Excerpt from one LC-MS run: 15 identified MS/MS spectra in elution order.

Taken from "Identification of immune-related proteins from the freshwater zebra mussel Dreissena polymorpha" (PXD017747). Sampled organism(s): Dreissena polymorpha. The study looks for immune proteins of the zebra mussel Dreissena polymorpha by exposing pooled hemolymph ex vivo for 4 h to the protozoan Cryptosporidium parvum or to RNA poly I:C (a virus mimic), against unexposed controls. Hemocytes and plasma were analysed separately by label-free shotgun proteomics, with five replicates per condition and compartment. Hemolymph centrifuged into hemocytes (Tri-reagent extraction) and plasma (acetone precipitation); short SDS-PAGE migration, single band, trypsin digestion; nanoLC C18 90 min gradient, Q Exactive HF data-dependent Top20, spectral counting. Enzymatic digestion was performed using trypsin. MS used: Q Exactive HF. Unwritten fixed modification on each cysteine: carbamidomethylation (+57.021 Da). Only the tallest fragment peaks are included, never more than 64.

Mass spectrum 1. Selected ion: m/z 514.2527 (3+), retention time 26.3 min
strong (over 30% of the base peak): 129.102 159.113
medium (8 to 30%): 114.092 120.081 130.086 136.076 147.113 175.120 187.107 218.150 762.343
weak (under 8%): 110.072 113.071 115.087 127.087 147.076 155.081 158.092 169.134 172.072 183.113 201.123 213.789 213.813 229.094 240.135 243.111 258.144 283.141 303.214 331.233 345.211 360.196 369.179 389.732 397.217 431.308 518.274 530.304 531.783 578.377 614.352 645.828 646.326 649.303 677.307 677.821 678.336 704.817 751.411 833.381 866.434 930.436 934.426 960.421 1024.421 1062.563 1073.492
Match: SVGGGGPVDHM[Oxidation]AELAK
Confidence: probable, 90%
Modifications: oxidation on M11
Elemental formula: C64H105N19O23S
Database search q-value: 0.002
Protein: WH1 domain-containing protein (DPMN_088848, A0A9D4KVA4)
Position in protein: 296-311
Peak assignments:
ion	m/z
Imm-H	110.072
int. GP-CO	127.087
y1-H2O	129.102
y1-NH3	130.086
y1	147.113
int. GP	155.081
a2	159.113
int. GGG	172.072
b2	187.107
y2-NH3	201.123
y2	218.150
int. GGGG	229.094
b4-H2O	283.141
y3	331.233
int. GPVD	369.179
y6-CH4SO	614.352
y14-CH4SO 2+	645.828
y14-CH4SO 2+ isotope	646.326
y13 2+	649.303
y14 2+	677.821
y6	678.336
y7-CH4SO	751.411
y8-CH4SO	866.434
y8	930.436
y10-CH4SO	1062.563

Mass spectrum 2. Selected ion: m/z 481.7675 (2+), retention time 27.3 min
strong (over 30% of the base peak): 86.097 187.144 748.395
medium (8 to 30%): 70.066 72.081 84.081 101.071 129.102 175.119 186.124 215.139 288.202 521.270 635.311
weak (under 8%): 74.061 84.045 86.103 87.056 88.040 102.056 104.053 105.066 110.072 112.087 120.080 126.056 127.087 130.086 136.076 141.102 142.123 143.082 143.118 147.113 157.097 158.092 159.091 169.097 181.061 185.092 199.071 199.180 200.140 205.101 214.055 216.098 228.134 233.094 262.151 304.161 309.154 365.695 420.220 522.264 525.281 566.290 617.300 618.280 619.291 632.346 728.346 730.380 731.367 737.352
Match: TILNTSASR
Confidence: confident, 99%
Modifications: none
Elemental formula: C39H71N13O15
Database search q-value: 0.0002
Protein: Myosin motor domain-containing protein (DPMN_000729, A0A9D4MHX9)
Position in protein: 863-871
Peak assignments:
ion	m/z
a1	74.061
Imm-L/I	86.097
Imm-N	87.056
Imm-R-NH3	112.087
y1-NH3	158.092
y1	175.119
a2	187.144
int. LN-CO	200.140
b2	215.139
int. NT	216.098
int. LN	228.134
y2	262.151
y6-H2O 2+	309.154
y7-H2O 2+	365.695
y4	420.220
y5	521.270
y6-H2O	617.300
y6-NH3	618.280
y6	635.311
y7-H2O	730.380
y7-NH3	731.367
y7	748.395

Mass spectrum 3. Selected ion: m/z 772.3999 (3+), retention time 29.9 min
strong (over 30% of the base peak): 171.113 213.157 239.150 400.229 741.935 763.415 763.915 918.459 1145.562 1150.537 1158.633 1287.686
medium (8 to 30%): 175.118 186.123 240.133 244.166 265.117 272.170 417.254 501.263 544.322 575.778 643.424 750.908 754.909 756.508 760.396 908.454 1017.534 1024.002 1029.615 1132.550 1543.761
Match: VAVTESGKPDKADVGTTDQLQR
Confidence: probable, 90%
Modifications: none
Elemental formula: C96H163N29O37
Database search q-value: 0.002
Peak assignments:
ion	m/z
b2	171.113
y1	175.118
y4	544.322
y6	760.396
y17 2+	908.454
y8	918.459
y9	1017.534
y10	1132.550
y14	1543.761

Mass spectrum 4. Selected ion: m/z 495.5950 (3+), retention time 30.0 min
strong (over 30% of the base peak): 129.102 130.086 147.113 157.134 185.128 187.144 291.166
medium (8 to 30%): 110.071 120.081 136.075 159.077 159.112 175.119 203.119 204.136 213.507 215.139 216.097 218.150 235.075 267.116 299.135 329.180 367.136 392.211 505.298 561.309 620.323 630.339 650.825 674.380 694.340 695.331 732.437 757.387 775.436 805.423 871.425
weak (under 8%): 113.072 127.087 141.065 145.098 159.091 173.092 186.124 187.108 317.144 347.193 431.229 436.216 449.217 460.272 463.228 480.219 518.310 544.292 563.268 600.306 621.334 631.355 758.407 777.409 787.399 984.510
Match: IATGGTINHDLTSGK
Confidence: confident, 99%
Modifications: none
Elemental formula: C62H105N19O23
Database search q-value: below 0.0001
Protein: Uncharacterized protein (DPMN_013757, A0A9D4S3Y4)
Position in protein: 661-675
Peak assignments:
ion	m/z
Imm-H	110.071
y1-H2O	129.102
y1-NH3	130.086
y1	147.113
a2	157.134
b2	185.128
y2-H2O	186.124
y2-NH3	187.108
y2	204.136
int. TGG	216.097
y3	291.166
int. TGGT	317.144
int. TIN	329.180
int. NHD	367.136
y4	392.211
y8 2+	436.216
int. INHD	480.219
y5	505.298
y12 2+	600.306
y6	620.323
y13 2+	650.825
y7	757.387
y8	871.425
y9	984.510

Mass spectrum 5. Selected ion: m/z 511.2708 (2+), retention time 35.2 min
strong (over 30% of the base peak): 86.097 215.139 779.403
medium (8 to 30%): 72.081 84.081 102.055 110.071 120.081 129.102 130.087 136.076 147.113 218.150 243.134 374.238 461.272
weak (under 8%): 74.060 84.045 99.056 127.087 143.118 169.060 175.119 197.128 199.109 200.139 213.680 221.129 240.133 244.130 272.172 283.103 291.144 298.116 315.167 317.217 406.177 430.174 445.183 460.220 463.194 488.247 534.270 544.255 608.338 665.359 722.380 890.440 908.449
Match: LEGGGFSGVAK
Confidence: confident, 99%
Modifications: none
Elemental formula: C45H72N12O15
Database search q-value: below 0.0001
Protein: Tropomodulin (DPMN_023044, A0A9D4LKB8)
Position in protein: 169-179
Peak assignments:
ion	m/z
Imm-V	72.081
Imm-E-H2O	84.045
Imm-K-NH3	84.081
Imm-L/I	86.097
Imm-E	102.055
Imm-F	120.081
y1-H2O	129.102
y1-NH3	130.087
y1	147.113
y2-H2O	200.139
a2	215.139
y2	218.150
b2	243.134
int. SGV	244.130
int. SGVA	315.167
y3	317.217
y4	374.238
y5	461.272
y6	608.338
y7	665.359
y8	722.380
y9	779.403
y10-H2O	890.440
y10	908.449

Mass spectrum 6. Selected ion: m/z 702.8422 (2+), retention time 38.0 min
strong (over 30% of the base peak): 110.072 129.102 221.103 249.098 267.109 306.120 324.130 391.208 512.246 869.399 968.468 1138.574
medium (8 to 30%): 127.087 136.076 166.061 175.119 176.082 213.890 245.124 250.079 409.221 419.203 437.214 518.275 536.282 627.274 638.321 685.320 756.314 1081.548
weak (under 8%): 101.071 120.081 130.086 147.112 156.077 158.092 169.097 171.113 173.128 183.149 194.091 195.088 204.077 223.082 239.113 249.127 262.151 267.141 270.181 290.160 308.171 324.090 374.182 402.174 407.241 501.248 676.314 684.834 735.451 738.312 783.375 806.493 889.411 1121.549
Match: EHGIVLEDSYSR
Confidence: confident, 99%
Modifications: none
Elemental formula: C60H93N17O22
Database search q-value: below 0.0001
Protein: Ankyrin (DPMN_032705, A0A9D4RI74)
Position in protein: 498-509
Peak assignments:
ion	m/z
Imm-H	110.072
Imm-Y	136.076
y1-NH3	158.092
int. GI	171.113
y1	175.119
int. HG	195.088
a2	239.113
y2-NH3	245.124
b2-H2O	249.098
y2	262.151
b2	267.109
int. GIV	270.181
b3-H2O	306.120
int. HGI	308.171
b3	324.130
int. HGIV	407.241
a4	409.221
b4-H2O	419.203
b4	437.214
y4	512.246
b5-H2O	518.275
b5	536.282
y5	627.274
y11 2+	638.321
y6	756.314
y7	869.399
y8	968.468
y9	1081.548
y10-NH3	1121.549
y10	1138.574

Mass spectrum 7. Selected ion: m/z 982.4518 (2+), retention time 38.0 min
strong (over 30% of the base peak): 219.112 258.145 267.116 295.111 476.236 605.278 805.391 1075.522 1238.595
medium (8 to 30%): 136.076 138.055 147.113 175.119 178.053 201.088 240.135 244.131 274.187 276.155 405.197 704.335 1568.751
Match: YMTSDKYGNVTVEAEEK
Confidence: confident, 99%
Modifications: none
Elemental formula: C84H130N20O32S
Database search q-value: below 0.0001
Protein: Fascin (DPMN_023724, A0A9D4LMM8)
Position in protein: 70-86
Peak assignments:
ion	m/z
Imm-Y	136.076
y1	147.113
int. EA	201.088
int. DK	244.131
y2-H2O	258.145
a2	267.116
y2	276.155
b2	295.111
y3	405.197
y4	476.236
y5	605.278
y6	704.335
y7	805.391
y10	1075.522
y11	1238.595
y14	1568.751

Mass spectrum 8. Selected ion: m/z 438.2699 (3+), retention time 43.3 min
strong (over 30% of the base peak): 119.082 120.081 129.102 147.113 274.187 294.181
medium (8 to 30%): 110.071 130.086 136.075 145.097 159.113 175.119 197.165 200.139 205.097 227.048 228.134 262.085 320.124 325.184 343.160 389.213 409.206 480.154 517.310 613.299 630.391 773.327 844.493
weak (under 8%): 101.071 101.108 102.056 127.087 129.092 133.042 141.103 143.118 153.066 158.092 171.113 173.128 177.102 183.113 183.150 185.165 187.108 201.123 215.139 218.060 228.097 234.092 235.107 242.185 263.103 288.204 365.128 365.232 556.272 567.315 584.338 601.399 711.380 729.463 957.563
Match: KINIDVIKDVR
Confidence: confident, 99%
Modifications: none
Elemental formula: C58H105N17O17
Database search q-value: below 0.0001
Protein: Signal recognition particle subunit SRP68 (DPMN_025743, A0A9D4RC41)
Position in protein: 37-47
Peak assignments:
ion	m/z
a1	101.108
y1-NH3	158.092
y1	175.119
b2	242.185
y2	274.187
int. NID	343.160
y6 2+	365.232
y3	389.213
y4	517.310
b5-NH3	567.315
b5	584.338
y5	630.391
y6	729.463
y7	844.493
y8	957.563

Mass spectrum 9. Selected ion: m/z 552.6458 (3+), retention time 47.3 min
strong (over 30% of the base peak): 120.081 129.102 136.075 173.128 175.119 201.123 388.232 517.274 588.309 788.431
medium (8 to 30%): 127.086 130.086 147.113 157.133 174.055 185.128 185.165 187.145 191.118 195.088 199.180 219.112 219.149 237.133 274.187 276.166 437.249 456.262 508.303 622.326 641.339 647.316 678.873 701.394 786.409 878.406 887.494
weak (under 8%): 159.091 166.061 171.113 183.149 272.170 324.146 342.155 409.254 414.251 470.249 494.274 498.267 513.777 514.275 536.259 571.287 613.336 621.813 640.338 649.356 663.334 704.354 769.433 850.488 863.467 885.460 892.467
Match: SLVHGFKVSIAEGGVR
Confidence: confident, 99%
Modifications: none
Elemental formula: C74H122N22O21
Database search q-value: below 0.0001
Protein: Phosphate carrier protein, mitochondrial (DPMN_000466, A0A9D4MIA6)
Position in protein: 78-93
Peak assignments:
ion	m/z
Imm-F	120.081
int. IA-CO	157.133
a2	173.128
y1	175.119
int. IA	185.128
int. HG	195.088
b2	201.123
int. VH	237.133
y2	274.187
int. HGF	342.155
y4	388.232
a4	409.254
b4	437.249
int. HGFK	470.249
b5	494.274
y10 2+	508.303
y5	517.274
y6-NH3	571.287
y6	588.309
b6	641.339
y13 2+	678.873
y7	701.394
b7	769.433
y8	788.431
b8-H2O	850.488
y9	887.494

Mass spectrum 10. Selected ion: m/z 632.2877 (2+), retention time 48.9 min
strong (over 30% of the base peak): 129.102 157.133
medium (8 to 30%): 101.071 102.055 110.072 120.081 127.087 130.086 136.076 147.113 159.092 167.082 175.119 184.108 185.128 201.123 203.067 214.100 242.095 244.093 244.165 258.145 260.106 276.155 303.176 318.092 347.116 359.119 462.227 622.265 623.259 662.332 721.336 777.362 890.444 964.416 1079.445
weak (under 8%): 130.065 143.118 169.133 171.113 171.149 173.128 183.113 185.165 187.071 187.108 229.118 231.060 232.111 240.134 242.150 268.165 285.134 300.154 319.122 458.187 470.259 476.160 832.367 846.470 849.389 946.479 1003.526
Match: ALDDQVCWEK
Confidence: confident, 99%
Modifications: only the fixed ones
Elemental formula: C54H82N14O19S
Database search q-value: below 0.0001
Peak assignments:
ion	m/z
Imm-Q	101.071
Imm-E	102.055
y1-H2O	129.102
y1-NH3	130.086
y1	147.113
a2	157.133
Imm-W	159.092
b2	185.128
y2-H2O	258.145
y2	276.155
b3	300.154
int. DDQ	359.119
int. DDQV	458.187
int. CWE	476.160
y4	622.265
y5	721.336
y6-NH3	832.367
y6	849.389
y7	964.416
y8	1079.445

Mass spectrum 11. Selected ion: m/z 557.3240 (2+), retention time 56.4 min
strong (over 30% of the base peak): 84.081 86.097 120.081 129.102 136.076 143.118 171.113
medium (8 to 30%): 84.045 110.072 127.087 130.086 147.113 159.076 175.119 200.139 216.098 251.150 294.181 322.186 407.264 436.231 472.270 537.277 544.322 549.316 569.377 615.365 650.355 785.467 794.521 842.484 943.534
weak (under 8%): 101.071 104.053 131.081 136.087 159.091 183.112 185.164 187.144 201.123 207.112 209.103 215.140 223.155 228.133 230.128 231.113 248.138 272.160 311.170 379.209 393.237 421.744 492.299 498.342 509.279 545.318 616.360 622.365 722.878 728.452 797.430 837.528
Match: GLTGGIAHLFK
Confidence: confident, 99%
Modifications: none
Elemental formula: C52H84N14O13
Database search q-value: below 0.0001
Protein: Dihydrolipoyl dehydrogenase (DPMN_117738, A0A9D4GJK4)
Position in protein: 131-141
Peak assignments:
ion	m/z
Imm-K-NH3	84.081
Imm-L/I	86.097
Imm-H	110.072
Imm-F	120.081
y1-H2O	129.102
y1-NH3	130.086
int. TG-CO	131.081
a2	143.118
y1	147.113
int. TG	159.076
b2	171.113
int. LT-CO	187.144
int. AH	209.103
int. LT	215.140
int. TGG	216.098
int. HL-CO	223.155
int. GGI	228.133
int. HL	251.150
b3	272.160
y2	294.181
b4-H2O	311.170
int. IAH	322.186
int. GIAH	379.209
y7 2+	393.237
y3	407.264
y8 2+	421.744
y9 2+	472.270
y4	544.322
y5	615.365
y6	728.452
y7	785.467
y8	842.484
y9	943.534

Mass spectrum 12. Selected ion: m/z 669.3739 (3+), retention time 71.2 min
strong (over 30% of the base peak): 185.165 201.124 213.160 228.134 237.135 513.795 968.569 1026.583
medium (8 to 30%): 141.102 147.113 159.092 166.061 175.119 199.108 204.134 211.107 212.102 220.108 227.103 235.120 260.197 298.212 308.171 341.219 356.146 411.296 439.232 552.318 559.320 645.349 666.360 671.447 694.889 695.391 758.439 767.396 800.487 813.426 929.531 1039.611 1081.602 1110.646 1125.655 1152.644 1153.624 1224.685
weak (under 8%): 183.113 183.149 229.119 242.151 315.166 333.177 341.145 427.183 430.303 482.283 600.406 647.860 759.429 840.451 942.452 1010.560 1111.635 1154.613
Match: VQLWGPTNAAPIIYHVAR
Confidence: confident, 99%
Modifications: none
Elemental formula: C94H144N26O23
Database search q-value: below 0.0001
Peak assignments:
ion	m/z
Imm-W	159.092
y1	175.119
b2-NH3	211.107
b2	228.134
int. HVA	308.171
b3	341.219
y4	482.283
y5	645.349
y6	758.439
y8	968.569
y9	1039.611
y10	1110.646
y11	1224.685

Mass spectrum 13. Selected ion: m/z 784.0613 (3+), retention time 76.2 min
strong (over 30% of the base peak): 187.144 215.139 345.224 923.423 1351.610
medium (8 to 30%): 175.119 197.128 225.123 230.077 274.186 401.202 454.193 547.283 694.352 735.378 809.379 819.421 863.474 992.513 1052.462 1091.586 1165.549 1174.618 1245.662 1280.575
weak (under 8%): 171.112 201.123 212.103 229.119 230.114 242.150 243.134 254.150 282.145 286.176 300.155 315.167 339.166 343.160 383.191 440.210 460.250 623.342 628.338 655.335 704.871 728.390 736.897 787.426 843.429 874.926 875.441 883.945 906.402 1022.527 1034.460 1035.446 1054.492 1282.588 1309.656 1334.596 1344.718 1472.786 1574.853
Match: ELGGDLQTQVAM[Oxidation]VEKGFQEVR
Confidence: confident, 99%
Modifications: oxidation on M12
Elemental formula: C100H164N28O35S
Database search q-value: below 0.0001
Protein: CAP N-terminal domain-containing protein (DPMN_070863, A0A9D3Z251)
Position in protein: 230-250
Peak assignments:
ion	m/z
y1	175.119
a2	215.139
b2-H2O	225.123
int. GGD	230.077
b2	243.134
y2	274.186
b3-H2O	282.145
b3	300.155
int. EKG	315.167
b4-H2O	339.166
int. LGGD	343.160
b5-H2O	454.193
y11 2+	655.335
y12 2+	704.871
y6	735.378
y14-CH4SO 2+	787.426
y14 2+	819.421
y7	863.474
y8	992.513
y9	1091.586
y10-CH4SO	1174.618
y11-CH4SO	1245.662
y11	1309.656
y12-CH4SO	1344.718
y13-CH4SO	1472.786

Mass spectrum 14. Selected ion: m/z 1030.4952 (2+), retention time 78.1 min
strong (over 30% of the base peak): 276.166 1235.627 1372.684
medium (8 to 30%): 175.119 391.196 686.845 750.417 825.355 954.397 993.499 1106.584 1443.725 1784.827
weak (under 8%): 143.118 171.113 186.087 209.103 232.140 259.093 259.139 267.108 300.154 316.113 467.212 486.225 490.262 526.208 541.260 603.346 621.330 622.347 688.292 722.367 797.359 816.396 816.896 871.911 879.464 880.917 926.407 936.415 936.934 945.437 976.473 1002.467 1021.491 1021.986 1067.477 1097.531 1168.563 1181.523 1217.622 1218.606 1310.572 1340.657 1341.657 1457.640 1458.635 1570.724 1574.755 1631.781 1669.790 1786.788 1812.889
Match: GLEEGMAHEINEFIVDTR
Confidence: confident, 99%
Modifications: none
Elemental formula: C88H138N24O31S
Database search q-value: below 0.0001
Protein: Uncharacterized protein (DPMN_118122, A0A9D4JN80)
Position in protein: 3249-3266
Peak assignments:
ion	m/z
a2	143.118
b2	171.113
y1	175.119
int. AH	209.103
int. EE	259.093
y2-NH3	259.139
int. HE	267.108
y2	276.166
b3	300.154
int. EEG	316.113
y3	391.196
b5	486.225
y4	490.262
y5	603.346
y11 2+	686.845
b7	688.292
y12 2+	722.367
y6	750.417
a8	797.359
y14 2+	816.396
y14 2+ isotope	816.896
b8	825.355
y15-H2O 2+	871.911
y7	879.464
y15 2+	880.917
a9	926.407
y16-NH3 2+	936.934
y16 2+	945.437
b9	954.397
y8-NH3	976.473
y8	993.499
prec-H2O 2+	1021.491
prec-NH3 2+	1021.986
b10	1067.477
y9	1106.584
b11	1181.523
y10-H2O	1217.622
y10-NH3	1218.606
y10	1235.627
b12	1310.572
y11	1372.684
y12	1443.725
b13	1457.640
b13 isotope	1458.635
b14	1570.724
y13	1574.755
y14	1631.781
b15	1669.790
b16	1784.827

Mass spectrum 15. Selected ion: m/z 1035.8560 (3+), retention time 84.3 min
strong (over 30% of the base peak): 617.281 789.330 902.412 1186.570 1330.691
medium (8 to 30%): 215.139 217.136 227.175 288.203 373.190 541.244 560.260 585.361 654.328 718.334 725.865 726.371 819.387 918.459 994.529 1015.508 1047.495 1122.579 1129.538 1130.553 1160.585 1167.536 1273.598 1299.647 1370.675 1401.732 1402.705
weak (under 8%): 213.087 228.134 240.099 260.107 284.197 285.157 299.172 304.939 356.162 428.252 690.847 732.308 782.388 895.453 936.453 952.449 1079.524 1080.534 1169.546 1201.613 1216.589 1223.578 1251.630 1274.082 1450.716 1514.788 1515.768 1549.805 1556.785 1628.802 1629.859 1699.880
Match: LLNSPQQNVQEQAVWALGNIIGDGPQCR
Confidence: confident, 99%
Modifications: only the fixed ones
Elemental formula: C133H213N41O43S
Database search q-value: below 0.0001
Protein: Importin subunit alpha (DPMN_134767, A0A9D4FXX3)
Position in protein: 166-193
Peak assignments:
ion	m/z
b2	227.175
int. LN	228.134
int. IIG	284.197
int. LGN	285.157
int. QAV	299.172
b4	428.252
y4	560.260
y5	617.281
y6	732.308
y7	789.330
b8	895.453
y8	902.412
b9	994.529
y9	1015.508
b10	1122.579
y10	1129.538
y11-NH3	1169.546
y11	1186.570
b11	1251.630
y12	1299.647
y13	1370.675
b13	1450.716
b14	1549.805